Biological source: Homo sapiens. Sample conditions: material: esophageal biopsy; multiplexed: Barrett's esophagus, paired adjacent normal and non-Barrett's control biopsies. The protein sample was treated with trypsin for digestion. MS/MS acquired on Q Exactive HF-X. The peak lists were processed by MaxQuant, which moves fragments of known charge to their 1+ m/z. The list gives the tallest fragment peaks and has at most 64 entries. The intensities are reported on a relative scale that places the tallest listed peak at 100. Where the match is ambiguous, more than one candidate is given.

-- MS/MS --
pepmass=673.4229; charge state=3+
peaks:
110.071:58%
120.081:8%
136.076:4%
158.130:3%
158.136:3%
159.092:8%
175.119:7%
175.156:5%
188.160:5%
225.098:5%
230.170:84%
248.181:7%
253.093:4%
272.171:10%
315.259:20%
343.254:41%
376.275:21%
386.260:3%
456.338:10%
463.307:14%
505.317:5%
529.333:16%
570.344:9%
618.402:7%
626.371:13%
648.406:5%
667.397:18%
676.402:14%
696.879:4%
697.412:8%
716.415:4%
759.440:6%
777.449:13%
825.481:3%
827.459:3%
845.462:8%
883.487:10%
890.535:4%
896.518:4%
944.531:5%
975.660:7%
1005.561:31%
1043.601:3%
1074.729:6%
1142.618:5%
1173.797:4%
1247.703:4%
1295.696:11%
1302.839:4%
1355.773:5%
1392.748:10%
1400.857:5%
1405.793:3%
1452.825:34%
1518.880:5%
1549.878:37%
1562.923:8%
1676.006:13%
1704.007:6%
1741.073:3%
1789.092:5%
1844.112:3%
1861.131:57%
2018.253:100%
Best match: (+229.16)-IIMEEVVK(+229.16)LEK(+229.16)
Confidence: very strong
Monoisotopic mass: 2017.2466 Da; Precursor mass error: +0.1 ppm; Bonds covered: 9 of 10; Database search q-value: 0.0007; Source protein: Envoplakin (EVPL, Q92817); Protein's organism: Homo sapiens; Order not shown by the fragments: M3-E4
Ion assignments: 230.170 -> whole tag, 315.259 -> a1, 343.254 -> b1, 376.275 -> y1, 456.338 -> b2, 505.317 -> y2, 618.402 -> y3, 716.415 -> b4, 827.459 -> b5-H2O, 845.462 -> b5, 944.531 -> b6, 975.660 -> y4, 1043.601 -> b7, 1074.729 -> y5, 1173.797 -> y6, 1302.839 -> y7, 1400.857 -> b8, 1562.923 -> y9, 1676.006 -> y10, 2018.253 -> prec